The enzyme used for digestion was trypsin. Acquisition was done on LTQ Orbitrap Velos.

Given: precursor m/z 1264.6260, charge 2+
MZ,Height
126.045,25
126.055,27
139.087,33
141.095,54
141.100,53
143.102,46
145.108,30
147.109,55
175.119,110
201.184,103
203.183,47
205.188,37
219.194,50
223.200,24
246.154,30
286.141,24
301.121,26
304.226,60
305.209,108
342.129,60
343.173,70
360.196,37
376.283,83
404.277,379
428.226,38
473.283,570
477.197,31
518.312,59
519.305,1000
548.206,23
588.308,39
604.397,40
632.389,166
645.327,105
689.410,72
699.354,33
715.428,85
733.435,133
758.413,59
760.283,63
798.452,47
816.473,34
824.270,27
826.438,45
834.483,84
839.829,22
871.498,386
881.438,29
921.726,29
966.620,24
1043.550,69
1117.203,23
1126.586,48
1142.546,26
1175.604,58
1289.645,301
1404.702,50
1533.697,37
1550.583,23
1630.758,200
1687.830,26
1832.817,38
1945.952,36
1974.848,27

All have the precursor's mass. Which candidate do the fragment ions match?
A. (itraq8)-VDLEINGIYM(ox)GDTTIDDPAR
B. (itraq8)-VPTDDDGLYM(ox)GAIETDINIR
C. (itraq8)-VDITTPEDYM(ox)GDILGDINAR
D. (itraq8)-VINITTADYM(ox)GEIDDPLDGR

Final answer: C, (itraq8)-VDITTPEDYM(ox)GDILGDINAR.

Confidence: 0.99
Annotated peaks: {"y1 +R": 175.12, "y2 +A": 246.15, "y3 +N": 360.20, "y4 +I": 473.28, "y5 +D": 588.31, "y6 +G": 645.33, "y7 +L": 758.41, "y8 +I": 871.50, "y10 +GD": 1043.55, "b1 +(itraq8)-V": 404.28, "b2 +D": 519.31, "b3 +I": 632.39, "b4 +T": 733.44, "b5 +T": 834.48, "b8 +PED": 1175.60, "y3-NH3": 343.17, "y11-CH4SO": 1126.59, "y12-CH4SO": 1289.65, "y15-CH4SO": 1630.76, "y18-CH4SO": 1945.95, "b4-H2O": 715.43, "b5-H2O": 816.47, "a1": 376.28, "a3": 604.40, "internal GDI": 286.14, "internal PED": 342.13, "intact tag": 305.21}